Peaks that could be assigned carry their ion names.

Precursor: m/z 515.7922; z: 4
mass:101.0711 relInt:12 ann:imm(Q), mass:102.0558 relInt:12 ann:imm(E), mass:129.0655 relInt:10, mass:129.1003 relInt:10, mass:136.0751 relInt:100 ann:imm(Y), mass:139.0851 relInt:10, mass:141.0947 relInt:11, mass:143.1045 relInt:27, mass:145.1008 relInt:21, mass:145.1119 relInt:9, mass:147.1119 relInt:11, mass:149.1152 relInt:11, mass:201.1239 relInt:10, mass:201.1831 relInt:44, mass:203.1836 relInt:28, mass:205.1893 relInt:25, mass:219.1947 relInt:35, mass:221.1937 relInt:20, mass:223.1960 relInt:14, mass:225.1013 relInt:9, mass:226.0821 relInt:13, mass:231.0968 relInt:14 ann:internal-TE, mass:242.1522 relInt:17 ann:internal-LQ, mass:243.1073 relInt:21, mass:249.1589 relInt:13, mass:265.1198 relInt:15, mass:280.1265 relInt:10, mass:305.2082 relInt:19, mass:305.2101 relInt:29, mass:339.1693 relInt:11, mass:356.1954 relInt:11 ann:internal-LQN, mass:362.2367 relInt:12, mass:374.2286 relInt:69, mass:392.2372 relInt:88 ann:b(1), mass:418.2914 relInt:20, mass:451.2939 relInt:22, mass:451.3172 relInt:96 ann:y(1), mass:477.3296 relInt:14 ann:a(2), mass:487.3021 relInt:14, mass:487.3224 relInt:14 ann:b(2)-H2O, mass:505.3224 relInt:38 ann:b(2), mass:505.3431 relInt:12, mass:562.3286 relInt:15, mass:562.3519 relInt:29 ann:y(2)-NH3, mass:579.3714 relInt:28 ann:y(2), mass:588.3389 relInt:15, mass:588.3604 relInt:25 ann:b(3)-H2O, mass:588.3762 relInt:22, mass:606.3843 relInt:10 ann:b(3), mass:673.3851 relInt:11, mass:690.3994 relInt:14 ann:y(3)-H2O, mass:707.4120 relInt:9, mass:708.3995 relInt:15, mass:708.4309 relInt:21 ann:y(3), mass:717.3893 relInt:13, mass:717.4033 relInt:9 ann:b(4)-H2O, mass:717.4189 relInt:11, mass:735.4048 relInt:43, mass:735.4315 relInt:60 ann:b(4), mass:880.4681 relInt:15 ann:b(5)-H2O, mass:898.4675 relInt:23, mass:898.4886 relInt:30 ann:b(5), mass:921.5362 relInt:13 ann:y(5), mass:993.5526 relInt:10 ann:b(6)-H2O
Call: (itraq8)-SLTEYLQNVEQK(itraq8)
ID confidence: 0.99
PTMs: an iTRAQ 8-plex tag on the N-terminus and an iTRAQ 8-plex tag on K12
Formula: C77[13C]14H150N22[15N]2O29
Calculated monoisotopic mass: 2059.1411 Da
Matched intensity: 47%
Cleavages seen: 9 of 11
Protein's organism: Felis catus
Residues whose order the peaks leave open: L6-Q7, N8-V9

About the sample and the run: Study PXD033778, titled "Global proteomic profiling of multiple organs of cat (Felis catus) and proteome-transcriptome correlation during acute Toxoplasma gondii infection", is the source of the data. The sample was sourced from Felis catus. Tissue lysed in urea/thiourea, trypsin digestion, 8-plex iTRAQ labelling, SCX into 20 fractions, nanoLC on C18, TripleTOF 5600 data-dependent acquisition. The sample: time: 7 days post-infection. The protease used was trypsin. Data were collected on TripleTOF 5600.